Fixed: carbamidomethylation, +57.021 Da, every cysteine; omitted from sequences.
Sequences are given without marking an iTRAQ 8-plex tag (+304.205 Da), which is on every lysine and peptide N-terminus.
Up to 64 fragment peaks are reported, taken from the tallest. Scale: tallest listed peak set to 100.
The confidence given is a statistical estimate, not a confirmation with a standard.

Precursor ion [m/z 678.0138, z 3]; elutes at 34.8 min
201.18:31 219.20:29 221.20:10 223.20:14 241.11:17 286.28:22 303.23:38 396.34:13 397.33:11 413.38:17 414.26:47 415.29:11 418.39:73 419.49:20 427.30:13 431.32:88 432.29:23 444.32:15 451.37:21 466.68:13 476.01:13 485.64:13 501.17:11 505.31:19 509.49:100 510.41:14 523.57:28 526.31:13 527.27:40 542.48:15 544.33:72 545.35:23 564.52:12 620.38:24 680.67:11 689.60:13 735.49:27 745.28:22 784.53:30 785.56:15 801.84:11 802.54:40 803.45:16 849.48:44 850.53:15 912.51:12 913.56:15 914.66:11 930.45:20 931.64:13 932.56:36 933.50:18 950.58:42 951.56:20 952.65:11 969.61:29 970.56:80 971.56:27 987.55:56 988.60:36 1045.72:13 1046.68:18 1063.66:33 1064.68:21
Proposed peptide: LSDDNT[Dehydrated]IGQEEIQQR (0.85)
Mods: dehydration on T6 | Formula: C77[13C]7H138N25[15N]O32 | Calculated monoisotopic mass: 2031.0176 Da | Mass error: +1.0 ppm | Matched intensity: 48% | Order not shown by the fragments: Q14-R15
Identified fragments: 431.32 is y3, 418.39 is b1, 544.33 is y4, 987.55 is y8, 414.26 is y3-NH3, 849.48 is b5, 802.54 is y6, 303.23 is y2, 988.60 is y8 13C, 932.56 is b6, 523.57 is b7 2+, 735.49 is b4, 620.38 is b3, 432.29 is y3 13C, 545.35 is y4 13C, 930.45 is y7, 419.49 is b1 13C, 505.31 is b2, 933.50 is b6 13C, 803.45 is y6 13C, 850.53 is b5 13C, 931.64 is y7 13C, 1045.72 is b7, 680.67 is b10 2+, 415.29 is y3-NH3 13C

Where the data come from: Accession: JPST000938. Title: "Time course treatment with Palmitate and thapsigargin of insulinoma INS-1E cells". Species sampled: Rattus rattus. Conditions of this sample: material: INS-1E insulinoma cells; strain: INS-1E. Cleaved with trypsin. Acquisition: CID on LTQ Orbitrap Velos. Fragment masses are of low resolution, good to about 0.5 m/z.